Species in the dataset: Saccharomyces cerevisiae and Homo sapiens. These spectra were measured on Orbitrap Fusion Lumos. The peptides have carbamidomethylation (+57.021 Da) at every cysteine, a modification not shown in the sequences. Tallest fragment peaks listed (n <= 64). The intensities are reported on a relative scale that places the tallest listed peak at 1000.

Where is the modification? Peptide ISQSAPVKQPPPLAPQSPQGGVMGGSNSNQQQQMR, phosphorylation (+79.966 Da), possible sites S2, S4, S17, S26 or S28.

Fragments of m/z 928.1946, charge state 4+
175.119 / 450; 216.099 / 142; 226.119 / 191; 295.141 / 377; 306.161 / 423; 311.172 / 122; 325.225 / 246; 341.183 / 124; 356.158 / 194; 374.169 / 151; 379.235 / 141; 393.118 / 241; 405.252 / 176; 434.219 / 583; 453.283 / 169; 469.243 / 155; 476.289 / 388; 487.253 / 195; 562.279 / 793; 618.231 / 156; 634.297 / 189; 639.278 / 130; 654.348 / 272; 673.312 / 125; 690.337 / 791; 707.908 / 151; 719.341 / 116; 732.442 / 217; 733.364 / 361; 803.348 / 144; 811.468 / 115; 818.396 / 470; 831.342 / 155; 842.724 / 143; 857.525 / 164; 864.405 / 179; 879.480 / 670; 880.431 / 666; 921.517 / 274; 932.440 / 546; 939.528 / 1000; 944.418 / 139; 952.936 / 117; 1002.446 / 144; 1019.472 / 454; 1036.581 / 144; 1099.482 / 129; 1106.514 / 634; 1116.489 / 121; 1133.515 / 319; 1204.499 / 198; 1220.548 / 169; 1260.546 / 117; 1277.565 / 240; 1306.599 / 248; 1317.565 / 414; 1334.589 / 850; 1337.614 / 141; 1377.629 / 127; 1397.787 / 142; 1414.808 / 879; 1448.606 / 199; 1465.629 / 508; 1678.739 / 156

The modified residue is S17: ISQSAPVKQPPPLAPQS[Phospho]PQGGVMGGSNSNQQQQMR. There is a fit between y11 at 1277.565, y12 at 1334.589 and y13 at 1465.629 and S17, and none between y11 at 1277.565, y12 at 1334.589 and y13 at 1465.629 and S26. On the basis of y8 at 1019.472, y12 at 1334.589 and y13 at 1465.629, the site that fits is S17, not S28. Ion evidence (b5 at 487.253, b9 at 939.528 and b14 at 1414.808) fits S17, not S4.

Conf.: high
Explained peaks: {"939.528": "b9", "1414.808": "b14", "1334.589": "y12", "562.279": "y4", "690.337": "y5", "434.219": "y3", "932.440": "y7", "1465.629": "y13", "818.396": "y6", "1019.472": "y8", "175.119": "y1", "306.161": "y2", "1317.565": "y12-NH3", "476.289": "int. PPPLA", "1133.515": "y9", "921.517": "b9-H2O", "325.225": "int. PVK", "393.118": "int. PQS[Phospho]", "1277.565": "y11", "1448.606": "y13-NH3", "487.253": "b5", "226.119": "int. QP", "405.252": "int. PPPL", "1220.548": "y10", "453.283": "int. PVKQ", "618.231": "int. PQS[Phospho]PQ", "1678.739": "y16", "469.243": "b5-H2O", "374.169": "int. SQSA", "707.908": "b14^2", "1002.446": "y8-NH3", "1036.581": "b10", "216.099": "int. SQ", "1397.787": "b14-NH3", "379.235": "int. PPLA", "673.312": "y5-NH3", "311.172": "b3-H2O", "1116.489": "y9-NH3", "1260.546": "y11-NH3", "811.468": "b8"}